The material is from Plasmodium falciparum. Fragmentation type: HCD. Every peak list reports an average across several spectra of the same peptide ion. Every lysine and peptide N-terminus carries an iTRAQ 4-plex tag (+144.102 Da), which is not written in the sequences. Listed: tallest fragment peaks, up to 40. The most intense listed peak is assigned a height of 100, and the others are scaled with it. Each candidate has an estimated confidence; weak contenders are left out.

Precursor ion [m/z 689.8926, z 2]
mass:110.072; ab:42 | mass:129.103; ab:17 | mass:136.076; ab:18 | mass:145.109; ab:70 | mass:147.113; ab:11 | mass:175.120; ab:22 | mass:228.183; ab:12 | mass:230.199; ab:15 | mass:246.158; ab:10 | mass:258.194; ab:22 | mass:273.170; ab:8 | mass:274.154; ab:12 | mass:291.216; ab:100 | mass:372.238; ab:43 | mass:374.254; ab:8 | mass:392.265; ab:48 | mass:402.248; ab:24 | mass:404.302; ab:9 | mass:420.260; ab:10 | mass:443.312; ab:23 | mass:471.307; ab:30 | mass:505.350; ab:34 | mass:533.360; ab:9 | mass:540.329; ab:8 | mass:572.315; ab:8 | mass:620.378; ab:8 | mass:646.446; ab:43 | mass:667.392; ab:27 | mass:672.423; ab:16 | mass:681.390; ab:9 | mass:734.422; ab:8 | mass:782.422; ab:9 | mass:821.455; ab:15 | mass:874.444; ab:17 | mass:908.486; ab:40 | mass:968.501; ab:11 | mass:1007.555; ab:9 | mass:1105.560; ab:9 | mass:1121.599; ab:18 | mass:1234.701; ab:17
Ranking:
1. LNVSSNDITK	very high
Explained intensity: 61%; Order not fixed by the main ion series: none
Peak identities: 145.11 (tag ion), 230.20 (a1), 258.19 (b1), 291.22 (y1), 372.24 (b2), 374.25 (y2-H2O), 392.27 (y2), 443.31 (a3), 471.31 (b3), 505.35 (y3), 540.33 (b4-H2O), 620.38 (y4), 681.39 (precursor-NH3++), 734.42 (y5), 821.46 (y6), 874.44 (b7), 908.49 (y7), 1007.56 (y8), 1121.60 (y9)